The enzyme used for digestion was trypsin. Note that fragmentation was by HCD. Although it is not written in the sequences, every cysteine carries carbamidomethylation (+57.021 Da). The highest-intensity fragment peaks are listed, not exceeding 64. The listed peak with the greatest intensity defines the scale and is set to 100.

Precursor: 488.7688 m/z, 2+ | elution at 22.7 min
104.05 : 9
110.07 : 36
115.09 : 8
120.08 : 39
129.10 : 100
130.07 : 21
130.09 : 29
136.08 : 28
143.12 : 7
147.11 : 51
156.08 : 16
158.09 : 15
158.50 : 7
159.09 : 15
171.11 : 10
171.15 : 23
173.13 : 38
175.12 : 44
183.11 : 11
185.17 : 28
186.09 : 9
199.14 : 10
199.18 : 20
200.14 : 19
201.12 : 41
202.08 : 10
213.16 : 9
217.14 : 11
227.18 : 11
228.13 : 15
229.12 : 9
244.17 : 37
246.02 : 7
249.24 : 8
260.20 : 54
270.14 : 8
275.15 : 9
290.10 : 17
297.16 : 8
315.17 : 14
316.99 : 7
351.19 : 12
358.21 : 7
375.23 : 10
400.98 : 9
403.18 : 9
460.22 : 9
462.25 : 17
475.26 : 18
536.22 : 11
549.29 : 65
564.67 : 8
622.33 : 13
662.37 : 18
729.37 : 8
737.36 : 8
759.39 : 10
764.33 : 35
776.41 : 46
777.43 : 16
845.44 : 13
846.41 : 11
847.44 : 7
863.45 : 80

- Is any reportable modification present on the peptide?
  No modification to report.

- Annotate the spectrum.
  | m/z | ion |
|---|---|
| 147.11 | y(1) +K |
| 260.20 | y(2) +L |
| 375.23 | y(3) +D |
| 462.25 | y(4) +S |
| 549.29 | y(5) +S |
| 275.15 | y(5)²⁺ |
| 662.37 | y(6) +I |
| 776.41 | y(7) +N |
| 863.45 | y(8) +S |
| 201.12 | b(2) +IS |
| 315.17 | b(3) +N |
| 129.10 | y(1)-H2O |
| 130.09 | y(1)-NH3 |
| 759.39 | y(7)-NH3 |
| 845.44 | y(8)-H2O |
| 846.41 | y(8)-NH3 |
| 183.11 | b(2)-H2O |
| 297.16 | b(3)-H2O |
| 173.13 | a(2) |
| 200.14 | int. NI-CO |
| 202.08 | int. SN |
| 228.13 | int. NI |
| 229.12 | int. DL |
| 290.10 | int. SSD |
| 403.18 | int. ISSD |

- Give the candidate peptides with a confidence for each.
  ISNISSDLK 99%

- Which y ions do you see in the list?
  y1, y2, y3, y4, y5, y6, y7 and y8.

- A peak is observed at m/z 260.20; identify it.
  The peak at m/z 260.20 is assigned to y(2), which represents the last 2 residues (LK), charge 1+.